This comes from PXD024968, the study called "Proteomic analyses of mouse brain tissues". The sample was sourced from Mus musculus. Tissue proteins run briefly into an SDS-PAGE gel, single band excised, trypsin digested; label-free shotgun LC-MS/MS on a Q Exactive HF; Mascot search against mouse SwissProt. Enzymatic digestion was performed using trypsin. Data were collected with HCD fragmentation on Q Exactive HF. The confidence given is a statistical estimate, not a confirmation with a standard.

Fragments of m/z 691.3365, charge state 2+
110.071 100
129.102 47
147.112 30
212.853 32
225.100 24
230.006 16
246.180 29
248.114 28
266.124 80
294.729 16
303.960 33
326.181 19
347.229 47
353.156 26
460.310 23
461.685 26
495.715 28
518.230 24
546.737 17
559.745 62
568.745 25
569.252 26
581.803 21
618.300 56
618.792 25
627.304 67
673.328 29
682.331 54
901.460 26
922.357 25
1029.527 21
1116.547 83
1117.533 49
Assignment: AGHSQC(+57.02)SGHLTVK
Confidence in the match: 0.99
Modifications: carbamidomethylation on C6
Formula: C56H92N20O19S
Monoisotopic mass: 1380.6568 Da
Explained intensity: 79%
Bonds covered: 8 of 12
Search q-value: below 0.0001
Protein: Titin (Ttn, A2ASS6)
Protein positions: 5641-5653
Protein's organism: Mus musculus
Measured neutral mass: 1380.658 Da
Residues whose order the peaks leave open: A1-G2, C6-H9
Ions assigned: 110.071 Imm-H; 129.102 y1-18; 147.112 y1; 225.100 internal-HS; 246.180 y2; 248.114 b3-18; 266.124 b3; 347.229 y3; 353.156 b4; 460.310 y4; 461.685 b9^2; 518.230 b10^2; 559.745 b11-18^2; 568.745 b11^2; 569.252 b11^2+i; 618.300 y11-18^2; 618.792 y11-17^2; 627.304 y11^2; 682.331 p-18^2; 901.460 y8; 922.357 b9; 1029.527 y9; 1116.547 y10